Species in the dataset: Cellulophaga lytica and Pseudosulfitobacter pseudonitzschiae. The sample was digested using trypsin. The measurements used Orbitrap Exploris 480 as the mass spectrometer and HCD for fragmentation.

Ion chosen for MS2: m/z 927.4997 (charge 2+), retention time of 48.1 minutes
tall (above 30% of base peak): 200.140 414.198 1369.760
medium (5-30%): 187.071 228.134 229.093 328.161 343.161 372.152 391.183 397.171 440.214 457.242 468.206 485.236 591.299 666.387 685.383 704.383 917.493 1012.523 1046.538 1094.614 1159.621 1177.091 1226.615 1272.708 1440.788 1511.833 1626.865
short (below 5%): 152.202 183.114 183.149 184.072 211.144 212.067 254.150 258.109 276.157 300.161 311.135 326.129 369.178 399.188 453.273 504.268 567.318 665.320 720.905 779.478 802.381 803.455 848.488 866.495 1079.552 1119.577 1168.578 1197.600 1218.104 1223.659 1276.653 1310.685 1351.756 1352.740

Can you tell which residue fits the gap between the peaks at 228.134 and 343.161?
Observed 115.027, residue mass 115.027, matched to aspartate (D).

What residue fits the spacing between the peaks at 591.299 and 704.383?
Gap 113.084: leucine or isoleucine (L/I), residue mass 113.084.

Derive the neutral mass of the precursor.
It comes to 1852.985 Da, via (m/z − 1.00728) × 2.

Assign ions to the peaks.
* 276.157 = y2 +EK
* 391.183 = y3 +D
* 504.268 = y4 +L
* 591.299 = y5 +S
* 704.383 = y6 +L
* 803.455 = y7 +V
* 917.493 = y8 +N
* 1046.538 = y9 +E
* 1159.621 = y10 +L
* 1272.708 = y11 +L
* 1369.760 = y12 +P
* 685.383 = y12++
* 1440.788 = y13 +A
* 720.905 = y13++
* 1511.833 = y14 +A
* 1626.865 = y15 +D
* 228.134 = b2 +NI
* 343.161 = b3 +D
* 414.198 = b4 +A
* 485.236 = b5 +A
* 1351.756 = y12-H2O
* 1352.740 = y12-NH3
* 397.171 = b4-NH3
* 468.206 = b5-NH3
* 200.140 = a2
* 457.242 = a5
* 183.149 = PL-CO internal
* 187.071 = DA internal
* 211.144 = PL internal
* 258.109 = DAA internal
* 453.273 = PLLE internal
* 567.318 = PLLEN internal
* 666.387 = PLLENV internal

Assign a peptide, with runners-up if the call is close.
  NIDAAPLLENVLSLDEK (99%)

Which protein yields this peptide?
Serine--tRNA ligase (Celly_1767, F0RBG9, Cellulophaga lytica), residues 22 to 38.